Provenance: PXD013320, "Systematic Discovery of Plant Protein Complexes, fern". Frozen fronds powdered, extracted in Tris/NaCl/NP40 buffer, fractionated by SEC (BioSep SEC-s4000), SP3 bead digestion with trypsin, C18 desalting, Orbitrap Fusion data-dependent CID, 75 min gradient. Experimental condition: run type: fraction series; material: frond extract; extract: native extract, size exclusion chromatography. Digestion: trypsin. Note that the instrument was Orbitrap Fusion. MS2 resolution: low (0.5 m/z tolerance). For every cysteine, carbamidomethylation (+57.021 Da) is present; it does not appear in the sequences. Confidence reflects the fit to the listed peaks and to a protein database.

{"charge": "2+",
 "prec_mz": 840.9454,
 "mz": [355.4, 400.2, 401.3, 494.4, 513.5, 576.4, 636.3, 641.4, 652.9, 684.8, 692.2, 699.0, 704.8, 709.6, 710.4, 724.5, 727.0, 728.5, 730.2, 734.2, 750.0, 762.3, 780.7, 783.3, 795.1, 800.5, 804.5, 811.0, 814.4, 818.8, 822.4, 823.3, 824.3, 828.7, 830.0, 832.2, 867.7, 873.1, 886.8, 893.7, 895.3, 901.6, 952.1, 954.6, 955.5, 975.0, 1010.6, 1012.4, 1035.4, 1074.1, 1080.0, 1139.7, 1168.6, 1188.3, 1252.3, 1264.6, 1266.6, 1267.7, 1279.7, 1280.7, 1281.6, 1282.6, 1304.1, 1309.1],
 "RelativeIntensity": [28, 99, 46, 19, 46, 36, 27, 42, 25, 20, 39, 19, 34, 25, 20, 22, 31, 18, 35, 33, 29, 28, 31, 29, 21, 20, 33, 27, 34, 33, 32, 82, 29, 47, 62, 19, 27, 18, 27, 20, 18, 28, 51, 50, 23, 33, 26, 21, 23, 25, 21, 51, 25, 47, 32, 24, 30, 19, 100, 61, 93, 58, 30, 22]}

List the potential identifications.
ASNEPEVSSGPLLPGVK
Confidence: very strong, 99%

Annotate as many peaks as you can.
400.2,y4
513.5,y5
780.7,y8
814.4,b8
832.2,parent-H2O^2+
867.7,y9
954.6,y10
955.5,y10 iso1
1168.6,b12
1264.6,b13-NH3
1279.7,y13
1280.7,y13 iso1
1281.6,b13
1282.6,b13 iso1

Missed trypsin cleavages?
No, none.

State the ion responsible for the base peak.
Peak m/z 1279.7 -> y13: the last 13 residues (PEVSSGPLLPGVK), charge 1+.